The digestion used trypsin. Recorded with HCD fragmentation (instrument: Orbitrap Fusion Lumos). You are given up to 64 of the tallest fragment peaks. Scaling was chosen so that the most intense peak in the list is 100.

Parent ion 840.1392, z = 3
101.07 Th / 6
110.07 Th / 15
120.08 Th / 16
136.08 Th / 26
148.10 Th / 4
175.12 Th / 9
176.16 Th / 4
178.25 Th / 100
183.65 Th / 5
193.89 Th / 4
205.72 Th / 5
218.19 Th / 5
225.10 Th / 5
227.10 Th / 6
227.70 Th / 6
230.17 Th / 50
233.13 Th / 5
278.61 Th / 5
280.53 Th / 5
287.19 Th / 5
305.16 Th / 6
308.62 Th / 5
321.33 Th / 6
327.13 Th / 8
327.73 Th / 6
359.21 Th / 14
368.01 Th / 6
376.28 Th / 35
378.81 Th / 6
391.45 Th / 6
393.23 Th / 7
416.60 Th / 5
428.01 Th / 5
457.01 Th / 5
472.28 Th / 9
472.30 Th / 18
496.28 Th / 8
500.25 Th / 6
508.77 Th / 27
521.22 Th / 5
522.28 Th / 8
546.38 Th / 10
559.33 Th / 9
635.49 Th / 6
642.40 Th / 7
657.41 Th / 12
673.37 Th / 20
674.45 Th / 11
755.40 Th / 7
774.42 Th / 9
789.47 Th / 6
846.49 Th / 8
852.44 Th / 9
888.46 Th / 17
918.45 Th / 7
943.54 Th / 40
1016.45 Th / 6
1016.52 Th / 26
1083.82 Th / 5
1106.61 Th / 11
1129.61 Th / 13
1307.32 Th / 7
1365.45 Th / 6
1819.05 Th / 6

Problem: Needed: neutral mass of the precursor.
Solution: 2517.396 Da, calculated as (m/z − 1.00728) × 3.

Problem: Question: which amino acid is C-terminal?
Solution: It is lysine (K).

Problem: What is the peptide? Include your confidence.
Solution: (tmt)-EISNTNQLLGIYPGDQGLK(tmt), 99%

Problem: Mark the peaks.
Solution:
  376.28 y(1)
  546.38 y(3)
  674.45 y(4)
  789.47 y(5)
  846.49 y(6)
  943.54 y(7)
  472.28 y(7)^2
  1106.61 y(8)
  359.21 b(1)
  472.30 b(2)
  559.33 b(3)
  673.37 b(4)
  774.42 b(5)
  888.46 b(6)
  1016.52 b(7)
  1129.61 b(8)
  657.41 y(4)-NH3
  101.07 imm(Q)
  136.08 imm(Y)
  230.17 cleaved tag

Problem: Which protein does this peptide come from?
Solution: Serine-type D-Ala-D-Ala carboxypeptidase (Dhaf_2716, B8FWD0), residues 262 to 280.

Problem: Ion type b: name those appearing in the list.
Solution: b1, b2, b3, b4, b5, b6, b7 and b8.

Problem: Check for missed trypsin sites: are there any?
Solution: Zero.

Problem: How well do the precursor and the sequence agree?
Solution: The calculated value is m/z 840.1354, and the resulting error is +4.5 ppm.